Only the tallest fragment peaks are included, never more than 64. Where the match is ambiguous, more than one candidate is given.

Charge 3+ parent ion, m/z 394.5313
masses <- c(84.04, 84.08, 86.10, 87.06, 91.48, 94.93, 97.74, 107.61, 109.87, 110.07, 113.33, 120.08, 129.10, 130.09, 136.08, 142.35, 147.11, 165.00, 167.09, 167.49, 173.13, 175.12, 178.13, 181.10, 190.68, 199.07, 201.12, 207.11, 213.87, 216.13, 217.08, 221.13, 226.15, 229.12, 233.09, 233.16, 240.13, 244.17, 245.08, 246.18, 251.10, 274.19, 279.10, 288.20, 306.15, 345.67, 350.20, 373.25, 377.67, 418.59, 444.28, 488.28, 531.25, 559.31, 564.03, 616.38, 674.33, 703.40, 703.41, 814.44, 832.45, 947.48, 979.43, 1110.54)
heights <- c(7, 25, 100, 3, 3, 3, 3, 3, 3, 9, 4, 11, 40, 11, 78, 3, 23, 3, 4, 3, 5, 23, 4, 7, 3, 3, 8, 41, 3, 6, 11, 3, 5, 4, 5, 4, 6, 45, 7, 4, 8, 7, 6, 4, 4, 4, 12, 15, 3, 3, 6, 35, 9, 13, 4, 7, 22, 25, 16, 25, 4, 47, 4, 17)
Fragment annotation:
y1 +R: 175.12
y2 +V: 274.19
y3 +V: 373.25
y4 +D: 488.28
y5 +K: 616.38
y6 +S: 703.41
y7 +E: 832.45
y8 +D: 947.48
y9 +Y: 1110.54
y7-H2O: 814.44
a2: 207.11
immonium E-H2O: 84.04
immonium K-NH3: 84.08
immonium Y: 136.08
Leading candidate: AYDESKDVVR
Confidence: 99%
Other contenders: nothing close
Matched intensity: 42%
Bonds covered: 9 of 9
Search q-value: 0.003
Neutral mass: 1180.572 Da
Specificity: one end was not made by the enzyme

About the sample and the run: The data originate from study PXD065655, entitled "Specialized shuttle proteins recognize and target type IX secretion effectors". Sample species: Flavobacterium johnsoniae. Cells cross-linked with DSSO, lysed in DDM, anti-GFP agarose pull-down, short SDS-PAGE stacking, in-gel trypsin digest; nanoLC C18 50 cm, Q Exactive Plus, data-dependent top-10 HCD, label-free quantification. Conditions of this sample: strain: CJ1827 (streptomycin-resistant derivative of ATCC 17061); material: cell lysate; medium: Casitone Yeast Extract (CYE); extract: anti-GFP co-immunoprecipitation after DSSO cross-linking. The protein sample was treated with trypsin for digestion. Measured on Q Exactive Plus. Multiply charged fragments may be listed at their singly charged m/z, since the data were charge-deconvoluted.